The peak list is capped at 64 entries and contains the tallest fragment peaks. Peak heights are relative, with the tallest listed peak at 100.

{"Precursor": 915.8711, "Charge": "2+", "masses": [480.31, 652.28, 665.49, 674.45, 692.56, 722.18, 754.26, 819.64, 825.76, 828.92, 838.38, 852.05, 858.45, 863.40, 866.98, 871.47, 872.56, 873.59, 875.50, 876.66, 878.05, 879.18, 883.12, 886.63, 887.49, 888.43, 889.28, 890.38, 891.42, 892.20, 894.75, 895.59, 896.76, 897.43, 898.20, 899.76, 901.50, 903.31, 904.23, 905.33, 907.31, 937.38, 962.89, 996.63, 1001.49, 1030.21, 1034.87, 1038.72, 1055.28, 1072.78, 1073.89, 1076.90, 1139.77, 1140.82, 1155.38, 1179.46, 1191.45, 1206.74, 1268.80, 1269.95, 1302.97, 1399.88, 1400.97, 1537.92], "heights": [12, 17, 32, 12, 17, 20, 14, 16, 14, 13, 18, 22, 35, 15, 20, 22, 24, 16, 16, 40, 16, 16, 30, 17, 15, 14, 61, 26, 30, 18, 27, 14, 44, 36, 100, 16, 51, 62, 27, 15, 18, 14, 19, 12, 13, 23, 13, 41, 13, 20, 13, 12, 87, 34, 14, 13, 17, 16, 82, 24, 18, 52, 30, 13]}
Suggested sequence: SGGTEMETDEENADAFK (0.99)
PTMs: none
Bond coverage: 7 of 16
Measured neutral mass: 1829.728 Da
Fragment matches: 1139.77 -> y10; 1268.80 -> y11; 1399.88 -> y12; 1038.72 -> y9; 1140.82 -> y10 isotope; 665.49 -> y6; 1400.97 -> y12 isotope; 872.56 -> y16++; 1269.95 -> y11 isotope; 907.31 -> precursor-H2O++; 692.56 -> b7; 1537.92 -> b15; 674.45 -> b7-H2O

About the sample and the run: Biological source: Selaginella moellendorffii. Recorded for this sample: run type: fraction series; material: green tissue; extract: native protein extract, size exclusion chromatography; fraction: SEC fraction 04. The digest was prepared with trypsin. Measurements were performed with Orbitrap Fusion Lumos as the instrument. Low-resolution MS/MS; allow 0.5 m/z on fragment masses.